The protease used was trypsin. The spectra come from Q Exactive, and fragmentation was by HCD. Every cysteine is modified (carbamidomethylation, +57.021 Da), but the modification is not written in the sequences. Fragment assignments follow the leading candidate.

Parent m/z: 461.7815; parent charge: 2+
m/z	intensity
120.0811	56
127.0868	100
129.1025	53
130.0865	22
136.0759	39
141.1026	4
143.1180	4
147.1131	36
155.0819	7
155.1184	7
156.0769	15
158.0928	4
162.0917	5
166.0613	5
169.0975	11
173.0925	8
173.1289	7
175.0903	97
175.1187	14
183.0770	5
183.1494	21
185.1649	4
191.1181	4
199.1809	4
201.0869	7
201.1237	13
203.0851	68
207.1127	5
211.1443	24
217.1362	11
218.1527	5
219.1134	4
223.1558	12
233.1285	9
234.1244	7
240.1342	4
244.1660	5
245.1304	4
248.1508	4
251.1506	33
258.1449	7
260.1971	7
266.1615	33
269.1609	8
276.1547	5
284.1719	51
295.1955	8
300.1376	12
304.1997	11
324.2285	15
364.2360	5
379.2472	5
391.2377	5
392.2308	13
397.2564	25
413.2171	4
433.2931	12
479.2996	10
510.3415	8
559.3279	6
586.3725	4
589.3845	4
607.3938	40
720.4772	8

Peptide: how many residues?
8 residues long.

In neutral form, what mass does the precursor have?
Result 921.548 Da; calc: (m/z − 1.00728) × 2.

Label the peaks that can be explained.
y1 +K (147.1131), y2 +H (284.1719), y3 +L (397.2564), y4 +I (510.3415), y5 +P (607.3938), y5²⁺ (304.1997), y6 +L (720.4772), b2 +AM (203.0851), y1-H2O (129.1025), y1-NH3 (130.0865), y2-H2O (266.1615), y3-H2O (379.2472), a2 (175.0903), int(LPI) (324.2285), int(ILH) (364.2360)

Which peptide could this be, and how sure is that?
AMLPILHK
Estimated confidence: 99%

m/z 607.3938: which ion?
You are looking at y5 at m/z 607.3938, which corresponds to the last 5 residues (PILHK), charge 1+.

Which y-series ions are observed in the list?
y1, y2, y3, y4, y5 and y6.